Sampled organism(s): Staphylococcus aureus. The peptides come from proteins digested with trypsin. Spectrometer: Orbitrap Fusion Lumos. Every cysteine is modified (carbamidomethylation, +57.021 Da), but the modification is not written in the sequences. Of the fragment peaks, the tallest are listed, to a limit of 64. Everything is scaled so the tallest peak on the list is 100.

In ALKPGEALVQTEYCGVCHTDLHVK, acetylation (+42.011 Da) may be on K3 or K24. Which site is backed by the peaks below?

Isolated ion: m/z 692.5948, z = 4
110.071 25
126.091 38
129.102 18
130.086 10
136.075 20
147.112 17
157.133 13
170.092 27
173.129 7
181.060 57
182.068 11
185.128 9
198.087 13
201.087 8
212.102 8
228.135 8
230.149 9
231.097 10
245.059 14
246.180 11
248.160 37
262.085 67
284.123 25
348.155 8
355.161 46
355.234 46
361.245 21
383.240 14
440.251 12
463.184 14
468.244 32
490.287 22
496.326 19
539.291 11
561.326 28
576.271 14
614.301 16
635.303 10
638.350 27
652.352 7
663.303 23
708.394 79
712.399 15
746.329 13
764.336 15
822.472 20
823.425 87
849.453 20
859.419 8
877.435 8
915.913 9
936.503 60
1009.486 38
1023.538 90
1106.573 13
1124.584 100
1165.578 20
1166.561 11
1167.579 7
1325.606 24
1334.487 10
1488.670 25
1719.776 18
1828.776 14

Evidence: b3+ at 355.234, b6+ at 638.350 and y8+ at 1009.486. Fits K3. Does not fit K24. Localized to K3: ALK[Acetyl]PGEALVQTEYCGVCHTDLHVK.

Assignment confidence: strong
Peak annotations: H immonium at 110.071; K(ac)-NH3 immonium at 126.091; y1-H2O+ at 129.102; y1-NH3+ at 130.086; Y immonium at 136.075; y1+ at 147.112; a2+ at 157.133; b2+ at 185.128; y2+ at 246.180; int. PGE at 284.123; int. PGEA at 355.161; b3+ at 355.234; y3+ at 383.240; int. PGEAL at 468.244; y4+ at 496.326; b6+ at 638.350; y11++ at 663.303; y6+ at 712.399; b8+ at 822.472; y7+ at 849.453; y8+ at 1009.486; y10+ at 1165.578; y11+ at 1325.606; y12+ at 1488.670